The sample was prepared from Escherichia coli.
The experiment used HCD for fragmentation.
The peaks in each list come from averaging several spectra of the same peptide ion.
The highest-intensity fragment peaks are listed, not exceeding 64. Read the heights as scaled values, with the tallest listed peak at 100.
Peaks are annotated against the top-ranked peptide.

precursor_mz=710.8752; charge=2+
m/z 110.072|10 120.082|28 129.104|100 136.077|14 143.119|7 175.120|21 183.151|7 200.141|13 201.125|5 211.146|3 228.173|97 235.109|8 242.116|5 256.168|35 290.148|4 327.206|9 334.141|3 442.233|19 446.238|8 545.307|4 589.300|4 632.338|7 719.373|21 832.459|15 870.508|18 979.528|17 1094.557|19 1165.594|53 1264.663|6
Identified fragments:
120.082: imm(F)
129.104: a(1)
175.120: y(1)
201.125: LS internal
228.173: a(2)
256.168: b(2)
290.148: y(2)
327.206: b(3)
334.141: ADF internal
442.233: b(4)
446.238: y(4)
545.307: y(5)
589.300: b(5)
632.338: y(6)
719.373: y(7)
832.459: y(8)
979.528: y(9)
1094.557: y(10)
1165.594: y(11)
1264.663: y(12)
Assignment: (cam)-VVADFLSSVGVDR - 0.99
Elemental formula: C62H101N17O21; Theoretical neutral mass: 1419.7358 Da; Explained intensity: 85%; Protein match: Ribose-phosphate pyrophosphokinase (prs, P0A717); Location: 112-124; Organism: Escherichia coli; Order not shown by the fragments: G10-V11